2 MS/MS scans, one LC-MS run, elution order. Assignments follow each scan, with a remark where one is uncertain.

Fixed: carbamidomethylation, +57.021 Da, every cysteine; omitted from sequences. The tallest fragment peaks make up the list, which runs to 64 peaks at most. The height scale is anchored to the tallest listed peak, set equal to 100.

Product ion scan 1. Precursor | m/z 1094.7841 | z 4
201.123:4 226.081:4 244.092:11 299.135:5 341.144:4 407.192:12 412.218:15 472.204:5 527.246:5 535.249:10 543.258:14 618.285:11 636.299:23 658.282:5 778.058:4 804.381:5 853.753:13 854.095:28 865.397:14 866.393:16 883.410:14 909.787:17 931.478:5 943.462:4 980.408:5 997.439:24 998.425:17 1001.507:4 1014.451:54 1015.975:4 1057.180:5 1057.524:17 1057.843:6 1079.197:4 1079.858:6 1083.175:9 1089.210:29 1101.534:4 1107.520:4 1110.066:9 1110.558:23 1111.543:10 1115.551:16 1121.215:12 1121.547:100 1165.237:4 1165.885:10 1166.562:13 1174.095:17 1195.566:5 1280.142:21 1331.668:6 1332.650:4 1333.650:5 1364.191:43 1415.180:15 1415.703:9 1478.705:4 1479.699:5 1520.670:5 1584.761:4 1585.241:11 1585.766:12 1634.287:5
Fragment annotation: 1110.066 = y20^2, 1174.095 = y21^2 +Q, 1280.142 = y23^2 +PD, 853.753 = y23^3, 1364.191 = y25^2 +PA, 909.787 = y25^3, 943.462 = y26^3 +T, 1121.215 = y31^3, 244.092 = b2 +EN, 472.204 = b4 +LD, 883.410 = b8, 1014.451 = b9 +M, 1585.766 = y14-NH3, 1101.534 = y20-NH3^2, 226.081 = b2-H2O, 865.397 = b8-H2O, 866.393 = b8-NH3, 997.439 = b9-NH3, 299.135 = internal PSN, 341.144 = internal PDQ, 412.218 = internal PSNL, 543.258 = internal PSNLM, 1110.558 = y20^2 iso1, 1121.547 = y31^3 iso1
Likeliest peptide: ENLDPSNLMPPPNQTPAPDQPFALSTVREESSIPRADSEK at M+1
Est. probability: 35%
Other possibilities: ENLDPSNLMPPPN(+0.98)QTPAPDQPFALSTVREESSIPRADSEK (15%); ENLDPSNLMPPPNQ(+0.98)TPAPDQPFALSTVREESSIPRADSEK (5%); other (45%)
Measured neutral mass: 4375.107 Da (M+1 peak)

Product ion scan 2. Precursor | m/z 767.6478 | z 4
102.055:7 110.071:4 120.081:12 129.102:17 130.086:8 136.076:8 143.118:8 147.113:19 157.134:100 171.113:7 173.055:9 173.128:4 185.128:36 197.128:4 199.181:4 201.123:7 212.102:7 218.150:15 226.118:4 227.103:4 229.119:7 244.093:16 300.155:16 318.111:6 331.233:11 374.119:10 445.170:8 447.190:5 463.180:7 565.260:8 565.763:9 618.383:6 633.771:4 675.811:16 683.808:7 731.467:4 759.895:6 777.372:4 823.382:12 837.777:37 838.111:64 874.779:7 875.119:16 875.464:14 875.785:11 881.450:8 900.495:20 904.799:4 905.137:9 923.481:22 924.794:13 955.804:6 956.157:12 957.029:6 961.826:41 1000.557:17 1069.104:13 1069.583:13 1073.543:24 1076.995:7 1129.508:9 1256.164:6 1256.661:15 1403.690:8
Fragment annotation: 147.113 = y1 +K, 218.150 = y2 +A, 331.233 = y3 +L, 618.383 = y6 +SSI, 731.467 = y7 +L, 900.495 = y17^2, 957.029 = y18^2 +L, 1000.557 = y19^2 +S, 1256.164 = y23^2, 837.777 = y23^3, 923.481 = y26^3 +GAE, 961.826 = y27^3 +N(+0.98), 185.128 = b2 +AL, 300.155 = b3 +N(+0.98), 1076.995 = b20^2, 129.102 = y1-H2O, 130.086 = y1-NH3, 201.123 = y2-NH3, 157.134 = a2, 173.055 = internal N(+0.98)G, 212.102 = internal PN, 227.103 = internal EP, 229.119 = internal LN(+0.98), 244.093 = internal N(+0.98)GA, 102.055 = imm E, 110.071 = imm H, 136.076 = imm Y, 838.111 = y23^3 iso1, 1256.661 = y23^2 iso1
Likeliest peptide: ALN(+0.98)GAEPNYHSLPSARTDEQALLSSILAK
Est. probability: 90%
Other possibilities: nothing close
Molecular formula: C133H215N37O46
Error: -0.0 ppm
Explained intensity: 63%
Measured neutral mass: 3066.562 Da

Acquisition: Species sampled: Homo sapiens. Recorded for this sample: method: Q Exactive, LC-MS/MS. Digested with trypsin. Fragmentation by HCD.